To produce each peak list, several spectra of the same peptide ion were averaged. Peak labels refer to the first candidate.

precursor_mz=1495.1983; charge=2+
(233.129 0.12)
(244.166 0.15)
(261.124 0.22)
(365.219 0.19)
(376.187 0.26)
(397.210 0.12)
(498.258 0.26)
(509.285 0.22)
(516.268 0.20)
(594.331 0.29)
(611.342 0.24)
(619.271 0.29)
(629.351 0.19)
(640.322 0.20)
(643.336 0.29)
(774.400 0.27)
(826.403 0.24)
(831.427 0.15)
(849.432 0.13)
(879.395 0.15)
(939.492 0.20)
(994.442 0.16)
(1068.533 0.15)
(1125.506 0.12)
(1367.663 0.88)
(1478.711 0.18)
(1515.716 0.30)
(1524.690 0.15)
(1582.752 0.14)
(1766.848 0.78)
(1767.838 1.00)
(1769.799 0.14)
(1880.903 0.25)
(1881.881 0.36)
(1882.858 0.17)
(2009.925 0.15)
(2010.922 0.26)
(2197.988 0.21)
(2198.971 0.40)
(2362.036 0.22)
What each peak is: 244.166 (y2), 509.285 (y5), 640.322 (y6), 826.403 (y7), 939.492 (y8), 1068.533 (y9), 1367.663 (y12), 1582.752 (y14), 1766.848 (y16), 2009.925 (y18), 2197.988 (y20), 516.268 (b5), 629.351 (b6), 849.432 (b8), 498.258 (b5-H2O), 611.342 (b6-H2O), 774.400 (b7-H2O), 831.427 (b8-H2O), 1767.838 (y16 iso1), 2010.922 (y18 iso1), 2198.971 (y20 iso1)
Candidates:
1) TALTELYGMENPSSQPMAELWMGAHPK (99%)
Modified residues: none | Order not fixed by the main ion series: T1-E5, E10-N11, P12-S13, S14-Q15, P16-A18, G23-H25, P26-K27

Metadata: Origin (species): Escherichia coli. The experiment used HCD for fragmentation.